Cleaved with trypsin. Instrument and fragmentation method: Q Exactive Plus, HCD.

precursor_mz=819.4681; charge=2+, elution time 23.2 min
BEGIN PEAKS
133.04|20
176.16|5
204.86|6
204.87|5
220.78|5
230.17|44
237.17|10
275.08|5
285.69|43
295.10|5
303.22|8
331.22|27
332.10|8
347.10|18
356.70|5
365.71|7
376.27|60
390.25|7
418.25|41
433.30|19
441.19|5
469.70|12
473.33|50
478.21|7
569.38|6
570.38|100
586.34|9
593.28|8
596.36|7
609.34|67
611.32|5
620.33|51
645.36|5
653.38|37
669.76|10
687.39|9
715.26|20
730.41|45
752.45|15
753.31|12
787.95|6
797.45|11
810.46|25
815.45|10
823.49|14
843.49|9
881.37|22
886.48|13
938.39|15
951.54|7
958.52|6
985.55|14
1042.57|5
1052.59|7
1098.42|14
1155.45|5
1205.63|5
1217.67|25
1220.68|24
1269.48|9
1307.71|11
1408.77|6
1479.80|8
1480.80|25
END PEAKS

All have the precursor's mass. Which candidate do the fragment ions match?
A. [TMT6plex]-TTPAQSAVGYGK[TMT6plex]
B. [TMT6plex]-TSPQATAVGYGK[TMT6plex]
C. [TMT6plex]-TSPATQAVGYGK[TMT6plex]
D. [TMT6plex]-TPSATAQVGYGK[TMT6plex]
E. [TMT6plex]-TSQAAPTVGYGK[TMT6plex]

C
b and y ions matched to peaks: 13 for A, 15 for B, 19 for C, 15 for D and 13 for E.

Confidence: very high
Explained peaks: 230.17: tag ion, 303.22: a1, 331.22: b1, 376.27: y1, 390.25: a2, 418.25: b2, 433.30: y2, 586.34: b4, 596.36: y3, 653.38: y4, 687.39: b5, 752.45: y5, 810.46: precursor-18^2, 815.45: b6, 823.49: y6, 886.48: b7, 951.54: y7, 985.55: b8, 1042.57: b9, 1052.59: y8, 1205.63: b10, 1220.68: y10, 1307.71: y11